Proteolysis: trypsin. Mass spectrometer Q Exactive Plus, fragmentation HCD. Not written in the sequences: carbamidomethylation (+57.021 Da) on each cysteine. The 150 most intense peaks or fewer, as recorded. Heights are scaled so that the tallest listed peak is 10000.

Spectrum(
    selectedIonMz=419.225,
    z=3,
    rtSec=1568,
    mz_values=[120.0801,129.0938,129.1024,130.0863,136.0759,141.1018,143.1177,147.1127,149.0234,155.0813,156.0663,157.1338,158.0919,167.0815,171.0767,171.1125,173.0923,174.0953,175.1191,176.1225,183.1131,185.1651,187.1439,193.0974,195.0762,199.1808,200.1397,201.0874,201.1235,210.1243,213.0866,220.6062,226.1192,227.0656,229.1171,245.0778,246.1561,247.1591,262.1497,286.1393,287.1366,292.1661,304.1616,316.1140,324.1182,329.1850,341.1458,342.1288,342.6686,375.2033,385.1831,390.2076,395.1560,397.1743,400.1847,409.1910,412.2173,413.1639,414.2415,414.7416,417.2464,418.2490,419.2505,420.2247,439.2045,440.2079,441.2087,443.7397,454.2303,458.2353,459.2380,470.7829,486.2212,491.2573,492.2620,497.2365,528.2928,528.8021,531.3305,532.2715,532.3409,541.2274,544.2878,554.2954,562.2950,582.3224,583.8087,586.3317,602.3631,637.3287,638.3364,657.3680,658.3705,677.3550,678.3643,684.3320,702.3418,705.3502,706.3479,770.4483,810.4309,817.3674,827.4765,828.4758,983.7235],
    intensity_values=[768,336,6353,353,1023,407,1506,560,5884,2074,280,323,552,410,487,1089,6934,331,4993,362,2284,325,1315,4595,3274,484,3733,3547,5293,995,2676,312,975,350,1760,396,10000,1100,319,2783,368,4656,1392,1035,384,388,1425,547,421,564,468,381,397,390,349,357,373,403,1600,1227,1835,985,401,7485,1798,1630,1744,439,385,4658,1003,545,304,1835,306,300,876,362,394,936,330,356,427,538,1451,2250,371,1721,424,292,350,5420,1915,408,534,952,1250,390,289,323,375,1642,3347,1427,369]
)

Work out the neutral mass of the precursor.
Take the m/z, subtract 1.00728, multiply what remains by 3, and you get 1254.653 Da.

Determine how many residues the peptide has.
It contains 12 residues.

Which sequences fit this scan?
AEDIGIAKPDAR
Confidence: secure, 99%

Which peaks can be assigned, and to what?
175.1191 y1, 246.1561 y2, 458.2353 y4, 586.3317 y5, 657.3680 y6, 329.1850 y6^2, 770.4483 y7, 827.4765 y8, 414.2415 y8^2, 470.7829 y9^2, 528.2928 y10^2, 201.0874 b2, 316.1140 b3, 486.2212 b5, 158.0919 y1-NH3, 441.2087 y4-NH3, 583.8087 y11-H2O^2, 532.2715 b11-H2O^2, 173.0923 a2, 286.1393 internal-DIG, 412.2173 internal-AKPD, 174.0953 a2 M+1, 176.1225 y1 M+1, 247.1591 y2 M+1, 414.7416 y8^2 M+1, 459.2380 y4 M+1, 658.3705 y6 M+1, 828.4758 y8 M+1

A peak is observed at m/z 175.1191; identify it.
m/z 175.1191 is due to y1, that is, the last residue (R), charge 1+.

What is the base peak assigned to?
The peak at m/z 246.1561 is the ion y2, which here means the last 2 residues (AR), charge 1+.

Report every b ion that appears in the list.
b2, b3 and b5.